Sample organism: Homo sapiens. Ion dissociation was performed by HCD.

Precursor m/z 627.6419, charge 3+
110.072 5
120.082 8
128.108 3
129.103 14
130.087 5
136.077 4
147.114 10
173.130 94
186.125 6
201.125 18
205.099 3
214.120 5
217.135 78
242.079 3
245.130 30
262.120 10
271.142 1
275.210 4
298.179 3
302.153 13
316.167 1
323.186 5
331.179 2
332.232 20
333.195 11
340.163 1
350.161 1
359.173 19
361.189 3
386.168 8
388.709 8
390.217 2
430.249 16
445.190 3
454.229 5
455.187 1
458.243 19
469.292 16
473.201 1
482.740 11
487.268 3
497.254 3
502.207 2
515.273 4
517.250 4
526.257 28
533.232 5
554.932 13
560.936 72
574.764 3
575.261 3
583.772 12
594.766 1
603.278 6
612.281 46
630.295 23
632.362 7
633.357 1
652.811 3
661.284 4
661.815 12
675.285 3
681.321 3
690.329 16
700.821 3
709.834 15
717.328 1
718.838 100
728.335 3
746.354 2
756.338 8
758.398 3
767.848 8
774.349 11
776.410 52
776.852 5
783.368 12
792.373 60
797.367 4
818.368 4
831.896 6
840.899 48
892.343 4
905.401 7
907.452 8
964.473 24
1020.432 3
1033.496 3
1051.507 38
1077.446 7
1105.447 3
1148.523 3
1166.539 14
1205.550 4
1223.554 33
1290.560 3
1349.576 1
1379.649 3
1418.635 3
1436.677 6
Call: SLPFGGVGN[Deamidated]SGMGSYHGKK - 0.99
PTMs: deamidation on N9
Molecular formula: C82H125N23O26S
Intensity explained: 84%
Backbone bonds with an ion: 16 of 18
From protein: Aldehyde dehydrogenase, dimeric NADP-preferring (ALDH3A1, P30838)
Protein's organism: Homo sapiens
Peaks accounted for: 147.11 -> y1 | 275.21 -> y2 | 332.23 -> y3 | 469.29 -> y4 | 632.36 -> y5 | 776.41 -> y7 | 388.71 -> y7(2+) | 907.45 -> y8 | 454.23 -> y8(2+) | 964.47 -> y9 | 482.74 -> y9(2+) | 1051.51 -> y10 | 526.26 -> y10(2+) | 1166.54 -> y11 | 583.77 -> y11(2+) | 1223.55 -> y12 | 612.28 -> y12(2+) | 661.82 -> y13(2+) | 1379.65 -> y14 | 690.33 -> y14(2+) | 1436.68 -> y15 | 718.84 -> y15(2+) | 792.37 -> y16(2+) | 840.90 -> y17(2+) | 560.94 -> y17(3+) | 201.13 -> b2 | 298.18 -> b3 | 129.10 -> y1-18 | 130.09 -> y1-17 | 758.40 -> y7-18 | 1033.50 -> y10-18 | 517.25 -> y10-18(2+) | 1148.52 -> y11-18 | 574.76 -> y11-18(2+) | 575.26 -> y11-17(2+) | 1205.55 -> y12-18 | 603.28 -> y12-18(2+) | 652.81 -> y13-18(2+) | 681.32 -> y14-18(2+) | 709.83 -> y15-18(2+) | 783.37 -> y16-18(2+) | 831.90 -> y17-18(2+) | 173.13 -> a2 | 186.13 -> GK internal | 205.10 -> FG internal | 214.12 -> GGV internal | 217.14 -> PF-28 internal | 245.13 -> PF internal | 262.12 -> FGG internal | 271.14 -> GGVG internal | 302.15 -> PFG internal | 323.19 -> HGK internal | 359.17 -> PFGG internal | 361.19 -> FGGV internal | 458.24 -> PFGGV internal | 110.07 -> Imm-H | 120.08 -> Imm-F | 136.08 -> Imm-Y